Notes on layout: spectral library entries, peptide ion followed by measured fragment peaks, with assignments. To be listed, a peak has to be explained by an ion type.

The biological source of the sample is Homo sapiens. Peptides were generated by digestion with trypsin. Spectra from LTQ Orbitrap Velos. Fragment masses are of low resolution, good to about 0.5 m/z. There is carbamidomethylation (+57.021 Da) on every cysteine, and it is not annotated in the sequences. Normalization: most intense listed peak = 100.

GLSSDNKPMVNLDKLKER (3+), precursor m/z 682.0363
mass=337.31, height=19.1 y5 2+
mass=545.27, height=17.9 y4
mass=596.54, height=20.3 y15 3+
mass=625.43, height=100.0 y16 3+
mass=671.83, height=43.7 y11 2+
mass=736.15, height=17.2 y12 2+
mass=788.28, height=13.3 y6
mass=793.02, height=62.8 y13 2+
mass=850.33, height=15.9 y14 2+
mass=894.03, height=30.6 y15 2+
mass=926.52, height=23.2 b17-H2O 2+
mass=937.69, height=90.8 y16 2+
Confidence: almost certain

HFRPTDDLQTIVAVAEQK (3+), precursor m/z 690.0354
mass=435.21, height=13.4 b7 2+
mass=475.28, height=10.8 y4
mass=555.69, height=30.1 b9 2+ or b15 3+
mass=574.23, height=15.1 y5
mass=606.33, height=35.3 b10 2+
mass=645.30, height=26.0 y6
mass=653.69, height=28.8 b11-H2O 2+
mass=663.05, height=100.0 b11 2+
mass=712.30, height=26.2 b12 2+
mass=744.47, height=40.9 y7
mass=745.34, height=10.5 y7 M+1
mass=747.84, height=42.2 b13 2+
mass=824.03, height=10.4 b15-H2O 2+
mass=833.00, height=45.0 b15 2+
mass=958.41, height=37.6 y9
Confidence: almost certain

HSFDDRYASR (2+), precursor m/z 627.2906
mass=225.16, height=16.6 b2
mass=469.27, height=7.1 b4-H2O
mass=487.22, height=14.1 b4
mass=496.13, height=11.0 y4
mass=549.82, height=7.7 y9-H2O 2+
mass=584.28, height=11.5 b5-H2O
mass=602.22, height=20.6 b5
mass=618.12, height=100.0 precursor-H2O 2+
mass=652.35, height=22.3 y5
mass=749.34, height=9.6 y6-H2O
mass=767.31, height=15.2 y6
mass=768.25, height=4.5 y6 M+1
Confidence: almost certain

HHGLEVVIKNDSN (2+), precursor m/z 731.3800
mass=275.01, height=43.1 b2
mass=314.13, height=15.2 b3-H2O
mass=560.16, height=19.6 y5-NH3
mass=574.28, height=14.8 b5
mass=577.41, height=30.8 y5
mass=621.98, height=34.6 b11 2+
mass=662.87, height=100.0 y12 2+
mass=665.45, height=20.8 b12 2+
mass=673.40, height=21.7 b6
mass=674.27, height=10.4 b6 M+1
mass=690.33, height=27.6 y6
mass=772.33, height=39.0 b7
mass=773.42, height=7.5 b7 M+1
mass=789.31, height=15.3 y7
mass=867.46, height=7.0 b8-H2O
mass=885.31, height=60.6 b8
mass=886.41, height=16.7 b8 M+1
mass=888.43, height=15.4 y8
mass=1013.52, height=8.2 b9
mass=1170.48, height=25.4 y11-NH3
mass=1187.43, height=68.2 y11
mass=1188.42, height=15.8 y11 M+1
Confidence: almost certain